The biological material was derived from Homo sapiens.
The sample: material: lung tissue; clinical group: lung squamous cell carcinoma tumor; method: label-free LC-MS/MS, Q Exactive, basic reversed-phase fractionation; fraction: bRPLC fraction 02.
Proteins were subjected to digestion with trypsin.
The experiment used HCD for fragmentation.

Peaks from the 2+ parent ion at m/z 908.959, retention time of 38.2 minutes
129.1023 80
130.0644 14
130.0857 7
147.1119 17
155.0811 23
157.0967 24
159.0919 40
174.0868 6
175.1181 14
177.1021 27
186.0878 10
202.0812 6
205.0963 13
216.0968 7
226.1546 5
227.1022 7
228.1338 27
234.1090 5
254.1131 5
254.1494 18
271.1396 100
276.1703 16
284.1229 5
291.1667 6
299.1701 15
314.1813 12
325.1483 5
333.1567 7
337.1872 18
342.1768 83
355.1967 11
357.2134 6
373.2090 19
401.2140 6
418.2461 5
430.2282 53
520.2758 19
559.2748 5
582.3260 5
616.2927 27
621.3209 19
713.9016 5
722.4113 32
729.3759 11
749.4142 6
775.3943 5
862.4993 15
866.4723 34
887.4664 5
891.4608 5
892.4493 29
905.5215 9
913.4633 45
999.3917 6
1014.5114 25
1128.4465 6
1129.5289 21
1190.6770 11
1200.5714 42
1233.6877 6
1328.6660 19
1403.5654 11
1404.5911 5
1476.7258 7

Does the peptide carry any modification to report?
Yes. Mods: carbamylation on the N-terminus.

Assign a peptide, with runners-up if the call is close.
[Carbamyl]-LNAFKADTPSLGEGPEK - 99%

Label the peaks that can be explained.
m/z 147.1119: y1+ +K
m/z 373.2090: y3+ +PE
m/z 430.2282: y4+ +G
m/z 559.2748: y5+ +E
m/z 616.2927: y6+ +G
m/z 729.3759: y7+ +L
m/z 913.4633: y9+ +PS
m/z 1014.5114: y10+ +T
m/z 1129.5289: y11+ +D
m/z 1200.5714: y12+ +A
m/z 1328.6660: y13+ +K
m/z 157.0967: b1+ +[Carbamyl]-L
m/z 271.1396: b2+ +N
m/z 342.1768: b3+ +A
m/z 130.0857: y1-NH3+
m/z 355.1967: y3-H2O+
m/z 254.1131: b2-NH3+
m/z 325.1483: b3-NH3+
m/z 129.1023: a1+
m/z 314.1813: a3+
m/z 155.0811: internal GP
m/z 186.0878: internal NA
m/z 227.1022: internal PE
m/z 276.1703: internal FK
m/z 284.1229: internal EGP
m/z 333.1567: internal NAF
m/z 418.2461: internal AFKA

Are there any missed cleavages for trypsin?
Yes, 1; the enzyme did not cut after K5.

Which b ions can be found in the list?
b1, b2 and b3.

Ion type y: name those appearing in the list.
y1, y3, y4, y5, y6, y7, y9, y10, y11, y12 and y13.